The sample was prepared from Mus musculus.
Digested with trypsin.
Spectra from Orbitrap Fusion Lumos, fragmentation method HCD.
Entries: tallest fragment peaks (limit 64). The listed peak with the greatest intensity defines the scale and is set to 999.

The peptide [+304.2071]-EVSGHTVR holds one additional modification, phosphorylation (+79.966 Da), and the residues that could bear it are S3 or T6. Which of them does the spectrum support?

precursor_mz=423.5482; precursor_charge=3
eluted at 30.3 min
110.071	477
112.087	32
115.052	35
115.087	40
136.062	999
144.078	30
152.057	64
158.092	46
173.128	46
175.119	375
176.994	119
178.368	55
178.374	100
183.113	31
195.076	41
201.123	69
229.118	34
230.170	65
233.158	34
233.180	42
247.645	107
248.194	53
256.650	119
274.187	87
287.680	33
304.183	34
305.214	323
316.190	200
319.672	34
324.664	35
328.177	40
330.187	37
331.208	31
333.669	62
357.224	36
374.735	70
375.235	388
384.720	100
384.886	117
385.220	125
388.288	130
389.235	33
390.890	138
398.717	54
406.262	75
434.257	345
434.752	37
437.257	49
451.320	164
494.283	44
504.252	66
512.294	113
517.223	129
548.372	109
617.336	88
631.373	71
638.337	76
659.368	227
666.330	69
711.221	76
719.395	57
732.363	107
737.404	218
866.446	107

The ion evidence from y(4)++ at 256.650, y(3) at 375.235 and y(4) at 512.294 matches a modified S3 and not a modification on T6. site: S3 | peptide: [+304.2071]-EVS[+79.9663]GHTVR.

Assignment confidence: near certain
Assigned peaks: 175.119 (y(1)) | 274.187 (y(2)) | 375.235 (y(3)) | 512.294 (y(4)) | 256.650 (y(4)++) | 434.257 (b(1)) | 158.092 (y(1)-NH3) | 357.224 (y(3)-H2O) | 494.283 (y(4)-H2O) | 247.645 (y(4)-H2O++) | 638.337 (y(6)-H3PO4) | 319.672 (y(6)-H3PO4++) | 737.404 (y(7)-H3PO4) | 659.368 (b(4)-H3PO4) | 398.717 (b(5)-H3PO4++) | 406.262 (a(1)) | 390.890 (prec-H3PO4+++) | 173.128 (int. TV-CO) | 183.113 (int. TV-H2O) | 201.123 (int. TV) | 110.071 (imm H) | 112.087 (imm R-NH3) | 305.214 (cleaved tag)